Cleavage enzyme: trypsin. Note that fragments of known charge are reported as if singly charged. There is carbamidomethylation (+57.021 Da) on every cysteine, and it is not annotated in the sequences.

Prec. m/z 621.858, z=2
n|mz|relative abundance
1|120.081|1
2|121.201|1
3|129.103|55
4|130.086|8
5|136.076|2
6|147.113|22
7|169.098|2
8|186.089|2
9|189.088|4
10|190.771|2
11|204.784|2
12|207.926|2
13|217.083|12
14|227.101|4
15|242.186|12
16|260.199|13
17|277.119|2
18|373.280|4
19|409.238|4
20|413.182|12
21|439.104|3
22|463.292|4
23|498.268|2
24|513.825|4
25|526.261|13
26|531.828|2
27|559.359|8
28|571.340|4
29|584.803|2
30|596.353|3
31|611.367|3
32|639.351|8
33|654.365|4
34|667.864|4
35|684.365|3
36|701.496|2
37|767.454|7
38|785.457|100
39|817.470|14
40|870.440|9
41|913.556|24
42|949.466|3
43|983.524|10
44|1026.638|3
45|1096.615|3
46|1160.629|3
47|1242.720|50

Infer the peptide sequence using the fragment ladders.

The precursor, m/z 621.858 with charge state 2+, has neutral mass 1241.701 Da.

y series, C-terminal end first, starting from the mass of water plus a proton (19.018):
y1 147.113: +128.095 = K
y2 260.199: +113.086 = L/I
y3 373.280: +113.081 = L/I
y4 559.359: +186.079 = W
y6 785.457: +226.098 = a gap that could be E + P
y7 913.556: +128.099 = K
y8 1026.638: +113.082 = L/I
What remains between the final y ion and the whole peptide (MH+)? 216.07 = a gap that could be D + T, or E + S

b series, read from the N-terminus, starting from a proton (1.007):
b2 217.083: +216.076 = a gap that could be D + T, or E + S
b? 684.365: +467.282 = unidentified residues
b? 870.440: +186.075 = W
b? 983.524: +113.084 = L/I
b? 1096.615: +113.091 = L/I
From the last b ion up to MH+ less water: 128.08 = K

From these steps alone: [gap 216.076]LK[gap 226.098]WLLK. Mass does not tell L from I, so L stands for either.

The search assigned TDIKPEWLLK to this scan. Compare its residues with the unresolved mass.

216.076 Da is TD, whose residues add up to 216.075.
226.098 Da is PE, whose residues add up to 226.095.
Its calculated mass is 1241.702 Da, and the precursor gives 1241.701.

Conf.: confident
Explained peaks: 129.103 [y1-H2O] | 130.086 [y1-NH3] | 147.113 [y1] | 189.088 [a2] | 217.083 [b2] | 242.186 [y2-H2O] | 260.199 [y2] | 373.280 [y3] | 413.182 [int PEW] | 513.825 [y8^2+] | 559.359 [y4] | 571.340 [y9^2+] | 639.351 [int PEWLL] | 684.365 [b6] | 767.454 [y6-H2O] | 785.457 [y6] | 870.440 [b7] | 913.556 [y7] | 983.524 [b8] | 1026.638 [y8] | 1096.615 [b9] | 1242.720 [p]